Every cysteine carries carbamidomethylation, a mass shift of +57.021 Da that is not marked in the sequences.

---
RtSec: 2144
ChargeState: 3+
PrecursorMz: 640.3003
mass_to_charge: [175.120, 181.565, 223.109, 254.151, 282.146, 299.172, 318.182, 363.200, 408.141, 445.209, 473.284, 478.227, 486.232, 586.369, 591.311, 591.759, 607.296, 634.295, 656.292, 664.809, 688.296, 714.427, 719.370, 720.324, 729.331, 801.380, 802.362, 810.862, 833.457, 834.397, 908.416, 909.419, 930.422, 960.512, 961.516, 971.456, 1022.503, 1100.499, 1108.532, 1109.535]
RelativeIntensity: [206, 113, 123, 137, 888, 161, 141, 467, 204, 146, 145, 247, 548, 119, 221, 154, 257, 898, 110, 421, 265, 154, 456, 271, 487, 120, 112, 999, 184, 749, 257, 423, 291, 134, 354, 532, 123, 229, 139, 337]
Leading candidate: QK(ac)YEDLEHDQLDSTR
Confidence: near certain
Modified residues: acetylation on K2
Calculated mass: 1917.8704 Da
Mass error: +4.5 ppm
Organism: Saccharomyces cerevisiae
Order taken from the database: Q1-K2, S13-T14
Fragment ions:
- y1+, 175.120
- b3-NH3++, 223.109
- b2-NH3+, 282.146
- b2+, 299.172
- y3+, 363.200
- int YED, 408.141
- b3-NH3+, 445.209
- y4+, 478.227
- y8++, 486.232
- y5+, 591.311
- b9-H2O++, 591.759
- y10++, 607.296
- precursor-H2O+++, 634.295
- y11-NH3++, 656.292
- y11++, 664.809
- b5-H2O+, 688.296
- y6+, 719.370
- y12-H2O++, 720.324
- y12++, 729.331
- b6-H2O+, 801.380
- b6-NH3+, 802.362
- y13++, 810.862
- y7+, 834.397
- b7-H2O+, 930.422
- y8+, 971.456
- y9+, 1100.499

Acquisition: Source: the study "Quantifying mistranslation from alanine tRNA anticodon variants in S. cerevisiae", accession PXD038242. Organism(s): Saccharomyces cerevisiae. The peptides result from digestion with trypsin. Fragment spectra were generated by HCD and measured on Orbitrap Eclipse.